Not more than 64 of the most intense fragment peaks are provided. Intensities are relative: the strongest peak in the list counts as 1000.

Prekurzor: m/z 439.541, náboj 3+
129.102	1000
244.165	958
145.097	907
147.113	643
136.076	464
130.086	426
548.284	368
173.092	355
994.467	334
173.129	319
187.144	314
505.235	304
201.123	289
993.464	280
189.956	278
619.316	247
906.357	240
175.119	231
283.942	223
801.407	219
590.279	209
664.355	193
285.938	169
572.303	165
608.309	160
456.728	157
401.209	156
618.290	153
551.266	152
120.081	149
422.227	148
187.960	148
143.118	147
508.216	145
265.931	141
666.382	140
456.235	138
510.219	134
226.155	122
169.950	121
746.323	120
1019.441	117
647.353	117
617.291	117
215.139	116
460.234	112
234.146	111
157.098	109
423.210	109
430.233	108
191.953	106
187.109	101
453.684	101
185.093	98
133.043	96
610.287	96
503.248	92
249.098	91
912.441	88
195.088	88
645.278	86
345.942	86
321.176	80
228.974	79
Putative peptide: PSLLC[+57.0215]THSGGC[+57.0215]K
Confidence: 0.99
Mods: carbamidomethylation on C5 and carbamidomethylation on C11; Matched intensity: 25%; Cleavages seen: 8 of 11; Observed mass: 1315.601 Da
Peak assignments: y_1-H2O (129.102) | y_1-NH3 (130.086) | imm. C(cam) (133.043) | y_1 (147.113) | a_2 (157.098) | b_2 (185.093) | y_8++ (453.684) | y_5 (508.216) | y_9++ (510.219) | y_11++ (610.287) | y_6 (645.278) | y_7 (746.323) | y_8 (906.357) | y_9 (1019.441)

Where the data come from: Experimental condition: organism: Metallosphaera javensis; material: whole cells; treatment: none (host monoculture). Digestion enzyme: trypsin. Data were collected with HCD fragmentation on Orbitrap Exploris 480.